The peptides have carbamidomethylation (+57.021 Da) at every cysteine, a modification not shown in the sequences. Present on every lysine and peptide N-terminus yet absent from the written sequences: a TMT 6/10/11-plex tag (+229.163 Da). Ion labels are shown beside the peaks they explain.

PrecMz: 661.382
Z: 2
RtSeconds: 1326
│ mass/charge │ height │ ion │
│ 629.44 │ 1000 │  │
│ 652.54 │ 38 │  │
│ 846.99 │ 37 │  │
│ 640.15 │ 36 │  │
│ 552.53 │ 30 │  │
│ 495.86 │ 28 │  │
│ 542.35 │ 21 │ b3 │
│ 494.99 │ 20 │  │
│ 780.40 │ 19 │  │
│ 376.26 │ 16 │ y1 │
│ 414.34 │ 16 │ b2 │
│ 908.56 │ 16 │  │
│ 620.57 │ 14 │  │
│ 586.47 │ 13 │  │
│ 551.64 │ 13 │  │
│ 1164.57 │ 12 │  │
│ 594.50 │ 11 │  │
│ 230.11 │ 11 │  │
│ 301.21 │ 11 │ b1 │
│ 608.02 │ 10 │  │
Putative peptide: ALQGAM[+15.9949]EK
Confidence: probable, 90%
Mods: oxidation on M6 | Bonds covered: 4 of 7 | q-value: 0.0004 | Protein: Golgin subfamily A member 2 (GOLGA2, Q08379) | Location: 800-807 | Protein's organism: Homo sapiens

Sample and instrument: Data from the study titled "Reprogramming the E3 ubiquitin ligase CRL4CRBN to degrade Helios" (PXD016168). Sample: Homo sapiens. Sample conditions: run type: fraction series; strain: Jurkat; material: cells; health: T-cell acute lymphoblastic leukemia cell line; time: 4 hours; tmt channels: vehicle (DMSO) x3, ALV1 1 µM, ALV2 1 µM; fraction: 3. The protease used was trypsin. Spectra were acquired by CID fragmentation; the instrument was Orbitrap Fusion Lumos. Fragment m/z values are accurate only to about 0.5.